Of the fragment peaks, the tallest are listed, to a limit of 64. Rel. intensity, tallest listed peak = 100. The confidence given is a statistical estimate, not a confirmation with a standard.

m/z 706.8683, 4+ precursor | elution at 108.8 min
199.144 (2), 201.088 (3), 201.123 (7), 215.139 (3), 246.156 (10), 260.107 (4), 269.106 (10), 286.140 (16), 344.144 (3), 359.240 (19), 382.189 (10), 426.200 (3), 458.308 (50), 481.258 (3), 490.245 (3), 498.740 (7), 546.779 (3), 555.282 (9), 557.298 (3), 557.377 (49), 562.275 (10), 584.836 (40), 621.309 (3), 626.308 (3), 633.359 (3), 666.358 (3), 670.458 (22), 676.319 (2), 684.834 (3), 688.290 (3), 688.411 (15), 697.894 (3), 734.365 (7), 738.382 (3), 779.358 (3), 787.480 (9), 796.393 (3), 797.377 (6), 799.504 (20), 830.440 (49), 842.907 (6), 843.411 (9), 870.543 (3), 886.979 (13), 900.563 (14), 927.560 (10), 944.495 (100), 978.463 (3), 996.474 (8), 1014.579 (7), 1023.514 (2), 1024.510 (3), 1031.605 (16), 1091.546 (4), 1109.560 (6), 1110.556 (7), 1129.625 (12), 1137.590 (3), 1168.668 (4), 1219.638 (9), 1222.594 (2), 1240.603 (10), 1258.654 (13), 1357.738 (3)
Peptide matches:
1) ENKPQAEAQLMQVVEDSGAELVVLAR [99%]
Modifications: none
Formula: C120H202N34O42S
Monoisotopic mass: 2823.4437 Da
Precursor error: +0.2 ppm
Share of listed intensity explained: 44%
Taxon: Paracoccus denitrificans
Residues the ladder does not order: E1-E7, A8-Q9, D16-S17, A25-R26
Explained peaks: 199.144 = int VV, 201.088 = int AE, 246.156 = y2, 260.107 = int MQ, 344.144 = int VED, 359.240 = y3, 426.200 = b8-NH3(2+), 458.308 = y4, 498.740 = b9(2+), 555.282 = b10(2+), 557.377 = y5, 670.458 = y6, 676.319 = b12-NH3(2+), 684.834 = b12(2+), 734.365 = b13(2+), 779.358 = b7-H2O, 797.377 = b7, 799.504 = y7, 870.543 = y8, 927.560 = y9, 978.463 = b9-H2O, 996.474 = b9, 1091.546 = b10-H2O, 1109.560 = b10, 1110.556 = b10 13C, 1129.625 = y11, 1222.594 = b11-H2O, 1240.603 = b11, 1258.654 = y12, 1357.738 = y13

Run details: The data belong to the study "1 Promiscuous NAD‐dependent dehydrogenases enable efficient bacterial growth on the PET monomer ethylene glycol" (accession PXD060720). Origin (species): Paracoccus denitrificans SD1. Conditions of this sample: material: cells. The protein sample was treated with trypsin for digestion. MS2 spectra: HCD, acquired on Orbitrap Exploris 480.